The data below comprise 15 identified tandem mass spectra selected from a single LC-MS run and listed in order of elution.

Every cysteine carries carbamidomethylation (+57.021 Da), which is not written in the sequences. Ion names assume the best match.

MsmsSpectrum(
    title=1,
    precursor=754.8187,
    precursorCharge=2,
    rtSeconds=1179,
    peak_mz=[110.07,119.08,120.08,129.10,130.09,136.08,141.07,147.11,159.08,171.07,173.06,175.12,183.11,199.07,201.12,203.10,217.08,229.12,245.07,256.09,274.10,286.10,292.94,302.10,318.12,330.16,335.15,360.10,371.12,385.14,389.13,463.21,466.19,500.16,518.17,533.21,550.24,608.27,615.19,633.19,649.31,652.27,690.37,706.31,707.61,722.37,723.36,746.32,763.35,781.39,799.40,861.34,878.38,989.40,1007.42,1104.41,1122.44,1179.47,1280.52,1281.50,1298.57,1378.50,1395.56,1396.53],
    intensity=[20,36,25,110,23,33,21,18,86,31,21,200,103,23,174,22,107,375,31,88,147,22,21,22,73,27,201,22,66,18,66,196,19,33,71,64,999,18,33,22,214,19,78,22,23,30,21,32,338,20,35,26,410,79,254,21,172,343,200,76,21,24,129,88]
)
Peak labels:
550.24	y4
878.38	y7
229.12	b2
1179.47	y10
763.35	y6
1007.42	y8
649.31	y5
335.15	y2
1280.52	y11
175.12	y1
463.21	y3
201.12	a2
1122.44	y9
274.10	internal DTG
217.08	internal DT
256.09	internal DTG-H2O
159.08	internal TG
989.40	y8-H2O
318.12	y2-NH3
389.13	internal DTGD
533.21	y4-NH3
245.07	internal DE
330.16	b3
861.34	y7-NH3
1378.50	y12-NH3
199.07	internal DT-H2O
360.10	internal DED
302.10	internal GDE
141.07	internal TG-H2O
173.06	internal GD
Match: IDTGDEDNVSQCR [0.99]
Modified residues: only the fixed ones | Error: +1.3 ppm | Measured neutral mass: 1507.623 Da

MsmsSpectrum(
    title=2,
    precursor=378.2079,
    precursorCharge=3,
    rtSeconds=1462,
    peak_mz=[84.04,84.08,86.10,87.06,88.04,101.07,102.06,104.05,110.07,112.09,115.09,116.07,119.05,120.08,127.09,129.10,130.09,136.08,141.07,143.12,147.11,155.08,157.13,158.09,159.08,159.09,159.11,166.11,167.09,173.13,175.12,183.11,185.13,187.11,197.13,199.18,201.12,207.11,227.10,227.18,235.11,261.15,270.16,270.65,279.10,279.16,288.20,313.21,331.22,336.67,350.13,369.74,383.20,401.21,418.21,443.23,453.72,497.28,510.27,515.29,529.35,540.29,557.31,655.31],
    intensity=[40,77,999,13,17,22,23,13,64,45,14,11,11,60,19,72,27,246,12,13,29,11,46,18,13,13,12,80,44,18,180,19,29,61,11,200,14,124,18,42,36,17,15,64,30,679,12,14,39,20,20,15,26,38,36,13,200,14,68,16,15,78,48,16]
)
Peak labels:
86.10	imm(L/I)
279.16	y4++
136.08	imm(Y)
453.72	y7++
199.18	a2
175.12	y1
207.11	internal AY-CO
166.11	y2++
540.29	y4-NH3
510.27	y8++
270.65	y4-NH3++
557.31	y4
157.13	internal LA-CO
112.09	imm(R-NH3)
227.18	b2
84.04	imm(E-H2O)
331.22	y2
418.21	y6++
235.11	internal AY
279.10	internal YD
185.13	internal LA
383.20	internal PER
102.06	imm(E)
336.67	y5++
350.13	internal AYD
227.10	internal PE
158.09	y1-NH3
88.04	imm(D)
655.31	y5-NH3
270.16	y4-H2O++
313.21	y2-H2O
443.23	y3-NH3
Match: LLAYDPERR [0.99]
Modified residues: none | Error: -1.6 ppm | Measured neutral mass: 1131.602 Da

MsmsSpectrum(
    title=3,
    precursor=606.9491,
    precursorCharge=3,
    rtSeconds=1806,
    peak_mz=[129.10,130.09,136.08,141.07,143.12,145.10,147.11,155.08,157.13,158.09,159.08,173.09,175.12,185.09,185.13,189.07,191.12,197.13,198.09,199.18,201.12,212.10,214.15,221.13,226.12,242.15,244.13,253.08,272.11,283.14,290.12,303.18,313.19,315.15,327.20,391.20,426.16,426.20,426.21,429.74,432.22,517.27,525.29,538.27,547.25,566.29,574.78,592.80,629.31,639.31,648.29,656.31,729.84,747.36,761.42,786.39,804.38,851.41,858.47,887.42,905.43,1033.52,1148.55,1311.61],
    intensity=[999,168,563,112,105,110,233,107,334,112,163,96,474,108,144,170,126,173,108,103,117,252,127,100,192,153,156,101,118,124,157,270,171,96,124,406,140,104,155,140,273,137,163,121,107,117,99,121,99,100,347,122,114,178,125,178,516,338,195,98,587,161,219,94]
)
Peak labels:
905.43	y8
136.08	imm(Y)
804.38	y7
175.12	y1
648.29	y5
432.22	y3
303.18	y2
1148.55	y10
747.36	y6
189.07	b2
159.08	internal GT
1033.52	y9
290.12	b3
244.13	internal DK
517.27	y9++
656.31	y11++
272.11	b3-H2O
201.12	internal VT
729.84	y12++
158.09	y1-NH3
141.07	internal GT-H2O
145.10	internal TA-CO
547.25	y4
155.08	internal TA-H2O
574.78	y10++
887.42	y8-H2O
173.09	internal TA
1311.61	y11
Match: MGTAFYDKTGVTDEQR [0.99]
Modified residues: none | Error: +0.0 ppm | Measured neutral mass: 1817.825 Da

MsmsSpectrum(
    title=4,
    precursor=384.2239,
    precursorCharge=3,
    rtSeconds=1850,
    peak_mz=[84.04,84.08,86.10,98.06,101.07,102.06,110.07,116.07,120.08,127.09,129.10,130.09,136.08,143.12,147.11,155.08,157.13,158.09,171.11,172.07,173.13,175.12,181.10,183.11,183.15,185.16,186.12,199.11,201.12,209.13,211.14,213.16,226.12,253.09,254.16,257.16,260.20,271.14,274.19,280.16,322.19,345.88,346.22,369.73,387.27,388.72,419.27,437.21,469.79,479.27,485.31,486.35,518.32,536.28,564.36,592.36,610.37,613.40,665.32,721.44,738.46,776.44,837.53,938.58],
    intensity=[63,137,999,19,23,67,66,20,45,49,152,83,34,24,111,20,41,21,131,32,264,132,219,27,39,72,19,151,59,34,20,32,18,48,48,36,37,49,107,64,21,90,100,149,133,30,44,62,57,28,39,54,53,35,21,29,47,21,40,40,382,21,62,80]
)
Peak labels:
86.10	imm(L/I)
387.27	y3
175.12	y1
274.19	y2
102.06	imm(E)
110.07	imm(H)
84.04	imm(E-H2O)
437.21	b4
157.13	a2
665.32	b6
257.16	y2-NH3
536.28	b5
158.09	y1-NH3
322.19	b3
Match: ALHDVEVIVR [0.99]
Modified residues: none | Error: -0.6 ppm | Measured neutral mass: 1149.650 Da
Further peaks fit a co-eluting peptide: LPTVPRPQLK, charge 3, m/z 383.58; its peaks: y1 147.11, b2 211.14, y2 260.20, y4 485.31, y6 738.46, y7 837.53, y8 938.58

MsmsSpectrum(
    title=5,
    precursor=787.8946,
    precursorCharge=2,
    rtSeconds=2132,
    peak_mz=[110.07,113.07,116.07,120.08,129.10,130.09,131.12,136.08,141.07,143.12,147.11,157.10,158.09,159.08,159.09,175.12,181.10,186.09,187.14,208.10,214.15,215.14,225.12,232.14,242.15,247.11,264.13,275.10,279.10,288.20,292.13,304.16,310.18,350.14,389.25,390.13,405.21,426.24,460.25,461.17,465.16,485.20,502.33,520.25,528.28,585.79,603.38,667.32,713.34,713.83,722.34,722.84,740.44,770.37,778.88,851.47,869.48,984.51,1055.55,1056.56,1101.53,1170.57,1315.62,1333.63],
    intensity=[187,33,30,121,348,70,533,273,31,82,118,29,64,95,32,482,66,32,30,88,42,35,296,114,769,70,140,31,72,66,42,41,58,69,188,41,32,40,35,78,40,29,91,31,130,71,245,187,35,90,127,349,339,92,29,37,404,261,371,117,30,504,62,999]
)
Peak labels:
1333.63	y11
242.15	b2
1170.57	y10
175.12	y1
869.48	y7
1055.55	y9
722.84	y12-NH3++
740.44	y6
225.12	b2-NH3
136.08	imm(Y)
984.51	y8
603.38	y5
389.25	y3
667.32	y11++
110.07	imm(H)
264.13	internal QY-CO
528.28	y9++
722.34	y12-H2O++
502.33	y4
279.10	internal YD
585.79	y10++
288.20	y2
158.09	y1-NH3
1315.62	y11-H2O
214.15	a2
292.13	internal QY
426.24	y7-H2O++
465.16	internal YDAD
851.47	y7-H2O
215.14	internal TL
405.21	b3
187.14	internal TL-CO
778.88	parent-H2O++
Match: IQYDADEHTLTIR [0.99]
Modified residues: none | Error: +0.6 ppm | Measured neutral mass: 1573.775 Da

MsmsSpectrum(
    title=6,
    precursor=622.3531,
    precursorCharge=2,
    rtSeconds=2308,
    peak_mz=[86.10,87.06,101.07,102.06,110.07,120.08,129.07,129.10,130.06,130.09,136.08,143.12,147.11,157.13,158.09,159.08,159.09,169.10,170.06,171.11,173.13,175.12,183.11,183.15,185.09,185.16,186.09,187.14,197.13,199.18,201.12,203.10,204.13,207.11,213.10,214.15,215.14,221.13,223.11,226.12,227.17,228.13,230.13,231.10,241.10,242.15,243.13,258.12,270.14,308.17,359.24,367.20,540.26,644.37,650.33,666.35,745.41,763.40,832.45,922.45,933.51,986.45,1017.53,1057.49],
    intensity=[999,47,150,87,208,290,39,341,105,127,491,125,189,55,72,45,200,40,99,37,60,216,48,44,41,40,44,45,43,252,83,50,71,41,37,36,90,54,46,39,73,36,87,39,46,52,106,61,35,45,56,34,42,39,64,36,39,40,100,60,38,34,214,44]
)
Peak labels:
86.10	imm(L/I)
199.18	a2
175.12	y1
1017.53	y10
101.07	imm(Q)
832.45	y8
227.17	b2
158.09	y1-NH3
359.24	y3
644.37	y6
745.41	y7
Match: IIGQSTAVDALR [0.99]
Modified residues: none | Error: -1.2 ppm | Measured neutral mass: 1242.692 Da

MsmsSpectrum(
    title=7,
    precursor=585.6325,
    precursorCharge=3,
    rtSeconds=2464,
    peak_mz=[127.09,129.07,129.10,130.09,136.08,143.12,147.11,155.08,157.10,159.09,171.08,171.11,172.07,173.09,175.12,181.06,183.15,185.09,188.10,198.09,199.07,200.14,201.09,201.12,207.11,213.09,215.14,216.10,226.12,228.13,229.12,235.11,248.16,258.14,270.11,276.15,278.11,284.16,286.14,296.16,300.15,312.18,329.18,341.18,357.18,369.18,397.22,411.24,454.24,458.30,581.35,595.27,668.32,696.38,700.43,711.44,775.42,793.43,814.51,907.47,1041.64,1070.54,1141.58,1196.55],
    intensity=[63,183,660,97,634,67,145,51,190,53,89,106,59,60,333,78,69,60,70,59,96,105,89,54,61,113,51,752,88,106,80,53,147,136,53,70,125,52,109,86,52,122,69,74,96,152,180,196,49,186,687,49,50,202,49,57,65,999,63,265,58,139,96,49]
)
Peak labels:
793.43	y7
216.10	b2
581.35	y5
129.10	internal GV-CO
136.08	imm(Y)
175.12	y1
907.47	y8
696.38	y6
411.24	y3
157.10	internal GV
397.22	y7++
369.18	b4-NH3
1070.54	y9
278.11	internal YN
312.18	y2
213.09	internal PD
286.14	internal GVE
171.11	internal LG
228.13	internal NL
200.14	internal NL-CO
199.07	b2-NH3
357.18	internal GVEA
1141.58	y10
201.09	internal EA
229.12	internal VE
188.10	a2
329.18	b3
143.12	internal LG-CO
775.42	y7-H2O
207.11	internal AY-CO
173.09	internal EA-CO
185.09	internal PD-CO
198.09	b2-H2O
201.12	internal VE-CO
235.11	internal AY
270.11	internal PDG
300.15	internal VEA
668.32	b7-NH3
454.24	y8++
Match: TNLGVEAYNPDGIVHR [0.99]
Modified residues: none | Error: +0.5 ppm | Measured neutral mass: 1753.876 Da

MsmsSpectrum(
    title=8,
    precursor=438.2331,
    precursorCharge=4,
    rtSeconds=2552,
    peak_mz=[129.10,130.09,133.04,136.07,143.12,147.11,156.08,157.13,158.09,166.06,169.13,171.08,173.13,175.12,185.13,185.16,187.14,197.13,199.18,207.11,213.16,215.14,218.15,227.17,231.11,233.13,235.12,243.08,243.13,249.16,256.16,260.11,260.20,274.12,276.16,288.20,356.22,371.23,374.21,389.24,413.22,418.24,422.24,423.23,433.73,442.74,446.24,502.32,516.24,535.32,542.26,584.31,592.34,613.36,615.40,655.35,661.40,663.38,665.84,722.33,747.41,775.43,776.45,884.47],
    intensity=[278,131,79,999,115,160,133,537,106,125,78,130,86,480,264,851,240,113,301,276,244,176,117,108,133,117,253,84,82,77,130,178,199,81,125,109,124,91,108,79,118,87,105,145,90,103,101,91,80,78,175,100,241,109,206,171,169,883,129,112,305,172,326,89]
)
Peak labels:
175.12	y1
199.18	a2
542.26	y4
655.35	y5
413.22	y3
227.17	b2
158.09	y1-NH3
Match: LIPHPEGGFFLETHR [0.90]
Modified residues: none | Error: +2.0 ppm | Measured neutral mass: 1748.903 Da
Further peaks fit a co-eluting peptide: VCLIELK, charge 2, m/z 437.76; its peaks: y1 147.11, b2 260.11, y2 260.20, y3 389.24, y4 502.32, y5 615.40, y6 775.43

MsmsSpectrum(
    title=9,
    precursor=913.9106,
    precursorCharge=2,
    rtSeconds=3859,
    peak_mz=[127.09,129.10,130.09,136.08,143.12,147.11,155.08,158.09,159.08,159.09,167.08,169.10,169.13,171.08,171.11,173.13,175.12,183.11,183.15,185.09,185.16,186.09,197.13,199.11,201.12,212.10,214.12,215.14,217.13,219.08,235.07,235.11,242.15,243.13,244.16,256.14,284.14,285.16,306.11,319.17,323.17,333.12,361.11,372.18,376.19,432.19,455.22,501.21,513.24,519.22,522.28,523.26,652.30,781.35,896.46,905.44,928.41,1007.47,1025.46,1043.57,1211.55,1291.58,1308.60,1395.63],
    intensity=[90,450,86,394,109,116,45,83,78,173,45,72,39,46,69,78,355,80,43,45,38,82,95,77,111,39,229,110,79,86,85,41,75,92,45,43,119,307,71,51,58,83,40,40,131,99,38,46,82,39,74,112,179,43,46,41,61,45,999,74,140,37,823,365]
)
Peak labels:
1025.46	y9
1308.60	y11
1395.63	y12
175.12	y1
285.16	b3
214.12	b2
652.30	y6
159.09	imm(W)
1211.55	y10
376.19	y4
284.14	internal PW
523.26	y5
432.19	b4
219.08	internal AM[Oxidation]
235.07	internal M[Oxidation]S
333.12	internal NAM[Oxidation]
158.09	y1-NH3
186.09	internal NA
513.24	y9++
306.11	internal AM[Oxidation]S
928.41	y8
319.17	y3
501.21	b5-H2O
185.09	internal SP
167.08	internal SP-H2O
256.14	internal PW-CO
781.35	y7
519.22	b5
1291.58	y11-NH3
Match: VNAM[Oxidation]SPWPFEEFGSGR [0.99]
Modified residues: oxidation on M4 | Error: -1.5 ppm | Measured neutral mass: 1825.807 Da

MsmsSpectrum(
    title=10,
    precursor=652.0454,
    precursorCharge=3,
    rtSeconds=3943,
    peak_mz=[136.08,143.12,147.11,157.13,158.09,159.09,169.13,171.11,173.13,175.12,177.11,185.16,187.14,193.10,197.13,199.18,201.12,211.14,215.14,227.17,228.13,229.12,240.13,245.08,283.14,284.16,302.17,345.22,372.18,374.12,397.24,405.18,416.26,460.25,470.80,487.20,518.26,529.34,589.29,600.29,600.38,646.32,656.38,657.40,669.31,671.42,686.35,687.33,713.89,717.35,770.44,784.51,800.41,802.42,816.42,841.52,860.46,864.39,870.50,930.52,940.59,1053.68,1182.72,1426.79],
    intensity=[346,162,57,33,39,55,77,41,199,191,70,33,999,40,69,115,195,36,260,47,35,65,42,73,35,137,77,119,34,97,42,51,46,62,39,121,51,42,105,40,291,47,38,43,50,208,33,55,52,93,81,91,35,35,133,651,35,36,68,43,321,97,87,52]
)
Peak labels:
187.14	a2
841.52	y8
940.59	y9
600.38	y5
215.14	b2
671.42	y6
173.13	internal LS-CO
201.12	internal LS
175.12	y1
143.12	internal GL-CO
284.16	b3-H2O
487.20	internal LDEE
199.18	internal LL-CO
1053.68	y10
374.12	internal DEE
784.51	y7
1182.72	y11
770.44	y14++
302.17	b3
245.08	internal DE
197.13	b2-H2O
870.50	y16++
229.12	internal LD
1426.79	y13
713.89	y13++
227.17	internal LL
397.24	b4-H2O
171.11	internal GL
470.80	y9++
158.09	y1-NH3
656.38	y12++
372.18	internal EEL
Match: TLSLLDEELVGLAPVKTR [0.99]
Modified residues: none | Error: -0.1 ppm | Measured neutral mass: 1953.114 Da

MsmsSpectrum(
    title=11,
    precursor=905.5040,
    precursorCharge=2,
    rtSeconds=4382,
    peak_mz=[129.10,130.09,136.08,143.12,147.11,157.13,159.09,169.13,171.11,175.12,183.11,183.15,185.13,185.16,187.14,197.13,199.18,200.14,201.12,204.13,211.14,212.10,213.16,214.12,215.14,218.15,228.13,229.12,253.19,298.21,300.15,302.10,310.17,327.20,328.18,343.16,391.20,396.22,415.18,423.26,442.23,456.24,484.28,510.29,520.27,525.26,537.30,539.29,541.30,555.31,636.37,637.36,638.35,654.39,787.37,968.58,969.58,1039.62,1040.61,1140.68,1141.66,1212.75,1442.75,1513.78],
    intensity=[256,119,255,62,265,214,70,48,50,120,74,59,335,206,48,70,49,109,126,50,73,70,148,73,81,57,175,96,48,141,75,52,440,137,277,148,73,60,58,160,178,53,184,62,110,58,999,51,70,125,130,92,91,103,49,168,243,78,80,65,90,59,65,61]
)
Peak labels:
185.13	b2
147.11	y1
129.10	y1-H2O
157.13	a2
484.28	b5
968.58	y9
298.21	b3
201.12	y2-NH3
130.09	y1-NH3
200.14	y2-H2O
638.35	internal PNLAEL
1040.61	y10 13C
1039.62	y10
300.15	internal LAD
396.22	internal APNL
415.18	internal LADD
525.26	internal PNLAE
218.15	y2
302.10	internal ADD
Match: ALLADDATAPNLAELLAK [0.90]
Modified residues: none | Error: +2.8 ppm | Measured neutral mass: 1808.993 Da

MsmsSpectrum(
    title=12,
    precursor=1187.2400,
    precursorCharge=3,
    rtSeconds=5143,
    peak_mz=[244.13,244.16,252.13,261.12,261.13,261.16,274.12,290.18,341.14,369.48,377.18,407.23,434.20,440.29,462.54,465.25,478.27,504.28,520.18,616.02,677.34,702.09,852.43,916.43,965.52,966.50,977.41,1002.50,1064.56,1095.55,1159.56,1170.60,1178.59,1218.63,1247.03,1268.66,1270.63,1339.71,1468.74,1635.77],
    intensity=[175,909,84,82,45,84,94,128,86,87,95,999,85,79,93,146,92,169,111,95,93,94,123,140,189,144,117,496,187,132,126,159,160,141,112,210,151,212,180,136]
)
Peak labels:
407.23	y3
244.16	y2
1339.71	y12
1268.66	y11
965.52	y8
1064.56	y9
1468.74	y13
1635.77	y29-H2O++
852.43	y7
274.12	internal CI
478.27	y4
261.16	internal FL
261.12	internal YP
Match: VTAGEIDQSEQTFLDDDQVEAGFVLTCIAYPK [0.90]
Modified residues: only the fixed ones | Error: +7.6 ppm | Measured neutral mass: 3558.698 Da

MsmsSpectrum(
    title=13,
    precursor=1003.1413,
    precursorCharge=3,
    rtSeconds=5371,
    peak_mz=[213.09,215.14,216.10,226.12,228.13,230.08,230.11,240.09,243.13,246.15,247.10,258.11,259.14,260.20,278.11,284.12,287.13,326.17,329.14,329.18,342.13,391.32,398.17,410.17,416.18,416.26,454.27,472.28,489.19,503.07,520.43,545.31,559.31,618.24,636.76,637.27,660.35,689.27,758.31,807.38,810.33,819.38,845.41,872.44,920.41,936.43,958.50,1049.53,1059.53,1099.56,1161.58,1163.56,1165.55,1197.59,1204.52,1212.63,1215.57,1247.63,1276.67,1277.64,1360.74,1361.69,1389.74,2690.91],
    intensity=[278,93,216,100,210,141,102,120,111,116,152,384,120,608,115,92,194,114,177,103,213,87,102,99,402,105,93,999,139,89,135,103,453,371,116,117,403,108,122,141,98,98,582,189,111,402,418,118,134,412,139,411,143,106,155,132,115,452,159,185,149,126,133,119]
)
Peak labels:
472.28	y4
260.20	y2
559.31	y5
1099.56	y10-CH4SO
1163.56	y10
660.35	y6
936.43	y8
416.18	b5
258.11	internal GAE
618.24	internal PDEFE
216.10	b3
342.13	internal EPD
228.13	y4-NH3++
287.13	b4
872.44	y8-CH4SO
329.14	internal AQE
1276.67	y11
807.38	y7
1389.74	y12
259.14	a4
1049.53	y9
326.17	internal PDL
329.18	internal ASVA
398.17	b5-H2O
454.27	y4-H2O
Match: SAGAEPDEFEASVAQELLNLEM[Oxidation]TSPDLK [0.90]
Modified residues: oxidation on M22 | Error: +0.2 ppm | Measured neutral mass: 3006.402 Da

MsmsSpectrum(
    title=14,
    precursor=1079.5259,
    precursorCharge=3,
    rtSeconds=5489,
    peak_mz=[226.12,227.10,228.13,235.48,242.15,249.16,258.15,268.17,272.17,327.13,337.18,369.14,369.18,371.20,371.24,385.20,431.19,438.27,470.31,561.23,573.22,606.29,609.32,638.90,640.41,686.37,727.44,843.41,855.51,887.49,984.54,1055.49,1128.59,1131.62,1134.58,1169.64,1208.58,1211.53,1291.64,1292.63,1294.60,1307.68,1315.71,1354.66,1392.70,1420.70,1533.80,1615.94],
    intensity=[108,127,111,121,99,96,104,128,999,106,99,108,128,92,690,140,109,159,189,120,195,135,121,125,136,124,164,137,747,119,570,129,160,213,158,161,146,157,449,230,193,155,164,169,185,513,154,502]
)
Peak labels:
272.17	y2
855.51	y9
371.24	y3
984.54	y10
1420.70	y13
1291.64	y12
1131.62	y11
470.31	y4
727.44	y7
438.27	internal PVLQ
1533.80	y14
640.41	y6
258.15	internal SAV
242.15	internal LQ
371.20	internal QLE
Match: DDSSTPVLQLETAM[Oxidation]GAAIECFEGASAVVVPR [0.90]
Modified residues: oxidation on M14 | Error: +5.6 ppm | Measured neutral mass: 3235.556 Da

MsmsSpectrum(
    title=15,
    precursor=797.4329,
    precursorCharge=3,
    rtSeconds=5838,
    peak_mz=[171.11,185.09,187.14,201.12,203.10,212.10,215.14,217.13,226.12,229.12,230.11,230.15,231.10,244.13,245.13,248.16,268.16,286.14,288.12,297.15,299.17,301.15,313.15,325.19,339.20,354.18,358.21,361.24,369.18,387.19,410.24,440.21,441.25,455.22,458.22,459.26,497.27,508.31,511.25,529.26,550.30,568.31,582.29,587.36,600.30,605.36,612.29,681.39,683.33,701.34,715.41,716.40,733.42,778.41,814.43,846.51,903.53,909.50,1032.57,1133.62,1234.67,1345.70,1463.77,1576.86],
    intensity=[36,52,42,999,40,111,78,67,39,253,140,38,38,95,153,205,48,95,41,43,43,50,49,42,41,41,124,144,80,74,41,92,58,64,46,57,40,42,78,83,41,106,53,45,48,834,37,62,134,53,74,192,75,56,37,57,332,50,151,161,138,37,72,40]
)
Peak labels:
201.12	a2
605.36	y5
903.53	y8
229.12	b2
248.16	y2
716.40	y6-NH3
1133.62	y10
245.13	internal PF
1032.57	y9
361.24	y3
230.11	internal TQ
1234.67	y11
683.33	b8-H2O
358.21	y6-H2O++
212.10	internal TQ-H2O
244.13	internal TAA
286.14	b3
440.21	b5-H2O
529.26	b6
369.18	b4-H2O
511.25	b6-H2O
215.14	internal TI
733.42	y6
387.19	b4
715.41	y6-H2O
1463.77	y13
217.13	internal PF-CO
846.51	y7
459.26	internal PFLT
582.29	b7-H2O
701.34	b8
185.09	internal TT-H2O
909.50	b10-H2O
301.15	internal GTAA
600.30	b7
458.22	b5
587.36	y5-H2O
299.17	internal GLQ
187.14	internal TI-CO
508.31	y4
288.12	internal TEG
339.20	internal LQP
1576.86	y14
203.10	internal TT
226.12	internal QP
230.15	y2-H2O
231.10	internal TE
814.43	b9
1345.70	y12-NH3
171.11	internal IG
Match: DIGTAAATILTQTTEGLQPFLTK [0.99]
Modified residues: none | Error: +1.2 ppm | Measured neutral mass: 2389.277 Da

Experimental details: Taxonomy: Phaeodactylum tricornutum. Sample details: material: cells. The peptides result from digestion with trypsin. Mass spectrometer used: Q Exactive Plus.